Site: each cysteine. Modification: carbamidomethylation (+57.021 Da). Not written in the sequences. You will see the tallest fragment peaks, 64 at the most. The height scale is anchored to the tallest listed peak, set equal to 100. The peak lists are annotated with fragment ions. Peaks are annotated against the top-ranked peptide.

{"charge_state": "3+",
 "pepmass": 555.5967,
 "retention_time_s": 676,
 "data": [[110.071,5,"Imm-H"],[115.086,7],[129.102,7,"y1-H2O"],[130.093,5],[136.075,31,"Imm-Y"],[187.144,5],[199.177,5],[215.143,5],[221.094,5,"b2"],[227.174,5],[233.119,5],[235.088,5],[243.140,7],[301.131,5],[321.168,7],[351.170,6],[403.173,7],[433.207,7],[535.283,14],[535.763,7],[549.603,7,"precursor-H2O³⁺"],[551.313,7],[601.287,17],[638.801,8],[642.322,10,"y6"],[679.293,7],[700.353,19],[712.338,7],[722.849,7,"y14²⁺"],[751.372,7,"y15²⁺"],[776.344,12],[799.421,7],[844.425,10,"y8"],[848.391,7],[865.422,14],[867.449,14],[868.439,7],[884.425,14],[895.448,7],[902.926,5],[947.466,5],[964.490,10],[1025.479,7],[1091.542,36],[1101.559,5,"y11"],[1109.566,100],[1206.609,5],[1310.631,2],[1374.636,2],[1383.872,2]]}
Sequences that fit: {"YGEDVGSLTTPSHSSK": "90%"}
PTMs: none
Formula: C70H109N19O28
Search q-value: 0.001
Neutral mass: 1663.768 Da

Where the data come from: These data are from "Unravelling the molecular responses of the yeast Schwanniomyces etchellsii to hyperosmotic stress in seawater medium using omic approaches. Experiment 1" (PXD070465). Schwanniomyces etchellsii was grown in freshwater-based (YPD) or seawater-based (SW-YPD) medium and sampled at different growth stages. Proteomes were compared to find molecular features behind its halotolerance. Sample details: organism: Schwanniomyces etchellsii; strain: CECT 11406; material: yeast cells. Cleavage enzyme: trypsin. Recorded on TripleTOF 6600+.